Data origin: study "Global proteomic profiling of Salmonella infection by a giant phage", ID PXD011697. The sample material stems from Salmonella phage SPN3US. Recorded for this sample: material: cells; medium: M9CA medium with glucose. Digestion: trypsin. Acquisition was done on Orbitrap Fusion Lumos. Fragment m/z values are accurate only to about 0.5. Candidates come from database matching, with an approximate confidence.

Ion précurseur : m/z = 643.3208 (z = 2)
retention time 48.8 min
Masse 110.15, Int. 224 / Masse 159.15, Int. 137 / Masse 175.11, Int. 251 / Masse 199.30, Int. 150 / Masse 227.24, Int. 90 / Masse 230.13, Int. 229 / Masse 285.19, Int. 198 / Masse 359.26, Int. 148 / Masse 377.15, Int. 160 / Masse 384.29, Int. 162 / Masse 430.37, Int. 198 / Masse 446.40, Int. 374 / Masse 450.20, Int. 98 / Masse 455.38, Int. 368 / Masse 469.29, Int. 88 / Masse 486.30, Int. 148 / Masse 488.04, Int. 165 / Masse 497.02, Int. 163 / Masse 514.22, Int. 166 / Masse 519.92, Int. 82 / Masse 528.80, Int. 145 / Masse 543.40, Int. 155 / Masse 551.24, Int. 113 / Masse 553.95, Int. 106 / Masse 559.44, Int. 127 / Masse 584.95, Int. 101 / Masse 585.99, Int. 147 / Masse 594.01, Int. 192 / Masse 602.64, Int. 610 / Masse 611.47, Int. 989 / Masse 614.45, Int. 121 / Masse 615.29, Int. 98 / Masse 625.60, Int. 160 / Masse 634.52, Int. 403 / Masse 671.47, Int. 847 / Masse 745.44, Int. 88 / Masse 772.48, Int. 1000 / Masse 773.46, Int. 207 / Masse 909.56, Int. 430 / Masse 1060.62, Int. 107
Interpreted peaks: 772.48 is y8+, 671.47 is y7+, 909.56 is y9+, 634.52 is precursor-H2O++, 446.40 is y9-H2O++, 455.38 is y9++, 175.11 is y1+, 230.13 is b2+, 110.15 is imm. H, 773.46 is y8+ iso1, 430.37 is y4+, 514.22 is b4+, 377.15 is b3+, 543.40 is y5+, 359.26 is y3+, 486.30 is a4+, 585.99 is y11++, 528.80 is y10++, 614.45 is y6+, 615.29 is b5+, 519.92 is y10-H2O++
ID: DNM[Oxidation]HTGALAALR
Match confidence: 99%
Modified residues: oxidation on M3
Bond coverage: 10 of 11
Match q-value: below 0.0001
Protein: Uncharacterized protein (SPN3US_0039, G5DED2)
Residues: 280-291
Species: Salmonella phage
Observed mass: 1284.627 Da